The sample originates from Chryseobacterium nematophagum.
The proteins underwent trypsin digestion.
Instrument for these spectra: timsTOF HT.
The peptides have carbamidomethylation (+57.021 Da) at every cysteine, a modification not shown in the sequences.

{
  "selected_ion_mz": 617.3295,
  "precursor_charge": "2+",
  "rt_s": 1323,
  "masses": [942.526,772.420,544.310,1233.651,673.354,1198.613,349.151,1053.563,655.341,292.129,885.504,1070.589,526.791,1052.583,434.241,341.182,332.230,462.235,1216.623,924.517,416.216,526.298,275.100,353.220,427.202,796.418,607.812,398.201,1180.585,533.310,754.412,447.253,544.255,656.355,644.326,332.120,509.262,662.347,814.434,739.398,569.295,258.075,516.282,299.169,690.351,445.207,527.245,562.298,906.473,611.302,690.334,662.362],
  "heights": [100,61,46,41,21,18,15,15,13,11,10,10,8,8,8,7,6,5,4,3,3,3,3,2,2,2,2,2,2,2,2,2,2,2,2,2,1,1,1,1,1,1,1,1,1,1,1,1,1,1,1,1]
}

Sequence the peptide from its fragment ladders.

Since the precursor at m/z 617.3295 has charge 2+, its neutral mass is 1232.644 Da.

y series, read from the C-terminus, beginning at water plus a proton (19.018):
y? 332.230: +313.212 = residues not identified by this step
y? 447.253: +115.023 = D
y? 544.310: +97.057 = P
y? 673.354: +129.044 = E
y? 772.420: +99.066 = V
y? 885.504: +113.084 = L/I
y? 942.526: +57.022 = G
y? 1070.589: +128.063 = Q
Difference between MH+ and the last y ion: 163.06 = Y

b fragments, read from the N-terminus, starting with one proton (1.007):
b2 292.129: +291.122 = a gap that could be Q + Y
b3 349.151: +57.022 = G
b4 462.235: +113.084 = L/I
b6 690.351: +228.116 = a gap that could be D + L/I, or E + V

Putting the steps together: YQGLVEPD<313.212>. This is not a full sequence. L is written for L/I.

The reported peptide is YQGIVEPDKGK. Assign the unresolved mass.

Gap 313.212 -> KGK (313.211)
The whole peptide comes to 1232.640 Da, against 1232.644 measured.

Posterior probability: 0.99
Assignments: 942.526 is y9; 772.420 is y7; 544.310 is y5; 1233.651 is precursor; 673.354 is y6; 349.151 is b3; 1053.563 is y10-NH3; 655.341 is y6-H2O; 292.129 is b2; 885.504 is y8; 1070.589 is y10; 526.791 is y10-H2O^2+; 1052.583 is y10-H2O; 434.241 is a4; 341.182 is internal PDK; 332.230 is y3; 462.235 is b4; 924.517 is y9-H2O; 526.298 is y5-H2O; 275.100 is b2-NH3; 398.201 is internal PDKG; 754.412 is y7-H2O; 447.253 is y4; 662.347 is a6; 690.351 is b6; 445.207 is b4-NH3